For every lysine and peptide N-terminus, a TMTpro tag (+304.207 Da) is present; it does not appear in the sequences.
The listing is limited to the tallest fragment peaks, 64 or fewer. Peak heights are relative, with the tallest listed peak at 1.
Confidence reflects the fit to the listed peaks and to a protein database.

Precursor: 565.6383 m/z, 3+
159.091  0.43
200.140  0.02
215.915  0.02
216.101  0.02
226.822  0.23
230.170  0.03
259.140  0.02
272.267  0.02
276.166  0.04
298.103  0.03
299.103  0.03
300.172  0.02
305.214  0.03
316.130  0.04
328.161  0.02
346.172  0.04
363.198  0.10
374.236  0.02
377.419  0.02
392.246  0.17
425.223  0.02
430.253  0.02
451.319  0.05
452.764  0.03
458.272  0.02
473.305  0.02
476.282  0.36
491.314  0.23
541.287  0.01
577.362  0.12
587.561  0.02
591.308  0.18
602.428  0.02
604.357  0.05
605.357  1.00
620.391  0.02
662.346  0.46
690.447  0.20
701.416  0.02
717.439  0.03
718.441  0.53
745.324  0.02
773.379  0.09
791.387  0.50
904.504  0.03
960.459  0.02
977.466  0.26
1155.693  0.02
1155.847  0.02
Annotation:
  276.166 y2
  363.198 y3
  476.282 y4
  591.308 y5
  662.346 y6
  791.387 y7
  977.466 y8
  392.246 b1
  491.314 b2
  605.357 b3
  718.441 b4
  259.140 y2-NH3
  346.172 y3-NH3
  458.272 y4-H2O
  773.379 y7-H2O
  473.305 b2-H2O
  701.416 b4-NH3
  577.362 a3
  690.447 a4
  300.172 IW internal
  316.130 WE internal
  159.091 imm W
  305.214 cleaved tag
Plausible peptides:
* SVNIWEADLSTR (0.99)
Modifications: only the fixed ones | Molecular formula: C68[13C]7H120N18[15N]2O24 | Error: -1.7 ppm | Matched intensity: 86% | Species: Bdellovibrio bacteriovorus | Residues the ladder does not order: T11-R12

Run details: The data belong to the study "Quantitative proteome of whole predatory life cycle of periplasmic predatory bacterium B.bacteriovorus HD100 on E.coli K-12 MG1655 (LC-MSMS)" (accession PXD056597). In terms of species, the sample is from Bdellovibrio bacteriovorus HD100. Recorded for this sample: strain: HD100 and K-12 MG1655; material: cell pellet; genotype: wild type; medium: Ca/HEPES buffer. Protein digestion was performed with trypsin. Which instrument? Orbitrap Fusion Lumos.